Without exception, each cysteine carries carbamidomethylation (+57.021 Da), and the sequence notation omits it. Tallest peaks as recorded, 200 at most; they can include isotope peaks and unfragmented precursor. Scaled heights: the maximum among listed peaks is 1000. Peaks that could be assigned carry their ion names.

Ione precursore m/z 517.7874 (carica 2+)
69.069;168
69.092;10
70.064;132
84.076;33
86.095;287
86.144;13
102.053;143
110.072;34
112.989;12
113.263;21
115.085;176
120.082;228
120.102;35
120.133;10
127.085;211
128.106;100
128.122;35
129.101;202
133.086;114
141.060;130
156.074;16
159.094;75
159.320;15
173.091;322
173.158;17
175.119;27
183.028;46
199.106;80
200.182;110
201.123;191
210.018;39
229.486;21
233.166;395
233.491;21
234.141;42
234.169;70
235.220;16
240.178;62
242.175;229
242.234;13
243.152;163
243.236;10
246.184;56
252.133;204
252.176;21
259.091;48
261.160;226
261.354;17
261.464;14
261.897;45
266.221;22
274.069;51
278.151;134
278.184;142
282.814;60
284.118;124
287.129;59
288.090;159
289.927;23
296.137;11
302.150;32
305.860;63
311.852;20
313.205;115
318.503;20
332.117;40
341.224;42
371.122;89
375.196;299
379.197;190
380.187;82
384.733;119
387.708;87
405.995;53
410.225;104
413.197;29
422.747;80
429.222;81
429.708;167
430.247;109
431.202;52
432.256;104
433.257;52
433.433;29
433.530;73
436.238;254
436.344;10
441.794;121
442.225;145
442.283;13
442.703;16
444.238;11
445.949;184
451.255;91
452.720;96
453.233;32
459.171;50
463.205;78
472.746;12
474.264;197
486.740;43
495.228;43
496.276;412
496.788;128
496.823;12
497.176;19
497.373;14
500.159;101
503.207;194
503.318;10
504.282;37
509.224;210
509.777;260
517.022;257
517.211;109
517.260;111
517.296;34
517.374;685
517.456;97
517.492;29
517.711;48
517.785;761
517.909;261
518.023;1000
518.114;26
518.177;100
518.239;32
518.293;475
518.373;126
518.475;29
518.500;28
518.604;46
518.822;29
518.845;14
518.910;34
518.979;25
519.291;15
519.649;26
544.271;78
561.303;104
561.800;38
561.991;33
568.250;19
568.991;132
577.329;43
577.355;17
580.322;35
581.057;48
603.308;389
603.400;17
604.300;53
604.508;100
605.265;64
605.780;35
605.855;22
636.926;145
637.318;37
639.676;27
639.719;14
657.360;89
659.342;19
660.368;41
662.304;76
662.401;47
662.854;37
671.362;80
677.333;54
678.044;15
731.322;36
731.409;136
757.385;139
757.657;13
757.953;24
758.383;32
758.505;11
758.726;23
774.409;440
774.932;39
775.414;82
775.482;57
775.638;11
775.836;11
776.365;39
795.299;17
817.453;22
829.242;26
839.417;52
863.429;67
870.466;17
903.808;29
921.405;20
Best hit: no reliable match
Neutral mass: 1033.560 Da

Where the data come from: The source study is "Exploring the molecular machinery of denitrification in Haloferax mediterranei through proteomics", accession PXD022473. Organism of origin: Haloferax mediterranei ATCC 33500. Experimental condition: strain: R-4 (ATCC 33500); material: membrane fraction (detergent micelles); genotype: wild type; treatment: anaerobic with 50 mM nitrate (denitrifying); time: 6 days anaerobic incubation; medium: 20% salt water with 0.5% yeast extract; extract: Triton X-100 solubilised membrane proteins; method: reversed-phase peptide LC, positive ESI QTOF, Auto MS/MS. The protease used was trypsin. Fragmentation: CID.